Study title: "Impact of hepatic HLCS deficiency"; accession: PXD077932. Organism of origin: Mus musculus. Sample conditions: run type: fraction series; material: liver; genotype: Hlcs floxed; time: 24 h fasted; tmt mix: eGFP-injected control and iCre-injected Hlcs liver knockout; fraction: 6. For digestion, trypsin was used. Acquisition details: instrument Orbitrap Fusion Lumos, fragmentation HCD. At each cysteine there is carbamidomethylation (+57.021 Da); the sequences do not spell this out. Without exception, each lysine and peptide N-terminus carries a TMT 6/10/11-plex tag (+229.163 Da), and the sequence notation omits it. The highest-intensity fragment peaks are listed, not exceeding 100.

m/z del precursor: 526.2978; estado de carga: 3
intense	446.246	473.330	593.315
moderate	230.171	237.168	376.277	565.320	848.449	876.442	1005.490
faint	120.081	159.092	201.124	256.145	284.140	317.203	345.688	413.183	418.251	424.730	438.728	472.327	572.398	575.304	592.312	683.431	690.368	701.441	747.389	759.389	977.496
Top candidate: SEFPWEVPK [confident]
Modifications: only the fixed ones; Formula: C70[13C]8H115N13[15N]2O19; Share of listed intensity explained: 96%; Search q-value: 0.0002; From protein: S-adenosylmethionine synthase isoform type-1 (Mat1a, Q91X83); Residues: 384-392; Observed mass: 1575.872 Da; Residues whose order the peaks leave open: none
Fragment matches: y2 at 473.330, b3 at 593.315, b2 at 446.246, y1 at 376.277, y2²⁺ at 237.168, b5 at 876.442, a3 at 565.320, b6 at 1005.490, tag ion at 230.171, a5 at 848.449, internal PW at 284.140, b4 at 690.368, y3 at 572.398, a6 at 977.496, a2 at 418.251, b1 at 317.203, internal PWE at 413.183, y4 at 701.441, internal PW-CO at 256.145, imm. F at 120.081, b3-H2O at 575.304, imm. W at 159.092, y4-H2O at 683.431